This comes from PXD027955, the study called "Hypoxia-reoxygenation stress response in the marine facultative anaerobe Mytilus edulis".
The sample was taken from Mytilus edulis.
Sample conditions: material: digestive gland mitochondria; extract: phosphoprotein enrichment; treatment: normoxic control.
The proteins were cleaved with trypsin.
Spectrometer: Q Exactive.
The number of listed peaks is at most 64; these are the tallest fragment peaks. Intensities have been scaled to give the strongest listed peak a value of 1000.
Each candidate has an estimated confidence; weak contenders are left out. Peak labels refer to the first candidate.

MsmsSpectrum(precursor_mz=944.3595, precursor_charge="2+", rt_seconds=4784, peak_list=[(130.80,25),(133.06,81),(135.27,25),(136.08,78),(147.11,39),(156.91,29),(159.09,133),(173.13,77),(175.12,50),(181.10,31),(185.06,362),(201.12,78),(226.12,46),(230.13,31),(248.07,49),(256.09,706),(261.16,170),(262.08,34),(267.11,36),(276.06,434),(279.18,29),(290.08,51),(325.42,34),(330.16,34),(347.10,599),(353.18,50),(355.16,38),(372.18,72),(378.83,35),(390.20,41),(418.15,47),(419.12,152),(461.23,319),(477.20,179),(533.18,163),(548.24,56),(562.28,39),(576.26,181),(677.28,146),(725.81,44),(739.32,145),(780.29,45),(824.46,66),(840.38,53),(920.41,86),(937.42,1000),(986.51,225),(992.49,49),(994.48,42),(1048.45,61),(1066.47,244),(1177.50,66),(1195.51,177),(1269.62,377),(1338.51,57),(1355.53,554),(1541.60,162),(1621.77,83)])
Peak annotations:
* 147.11 = y1
* 261.16 = y2
* 390.20 = y3
* 461.23 = y4
* 576.26 = y5
* 739.32 = y6
* 840.38 = y7
* 937.42 = y8
* 1066.47 = y9
* 1195.51 = y10
* 1355.53 = y11
* 1541.60 = y12
* 276.06 = b2
* 347.10 = b3
* 533.18 = b4
* 372.18 = y3-H2O
* 920.41 = y8-NH3
* 1048.45 = y9-H2O
* 1177.50 = y10-H2O
* 1338.51 = y11-NH3
* 248.07 = a2
* 262.08 = internal-C[+57.0215]E-CO
* 290.08 = internal-C[+57.0215]E
* 418.15 = internal-C[+57.0215]AW
* 419.12 = internal-C[+57.0215]EE
* 477.20 = internal-PTYD
* 548.24 = internal-PTYDA
* 677.28 = internal-PTYDAE
* 136.08 = imm(Y)
* 159.09 = imm(W)
Peptide call: DC[+57.0215]AWC[+57.0215]EEPTYDAENK (confidence 0.99)
Molecular formula: C78H110N20O31S2
Precursor mass error: -2.3 ppm
Protein match: Integrin beta (MEDL_31186, A0A8S3SKP9)
Protein positions: 77-91
Precursor neutral mass: 1886.704 Da
Stretches of unproven order: D1-C2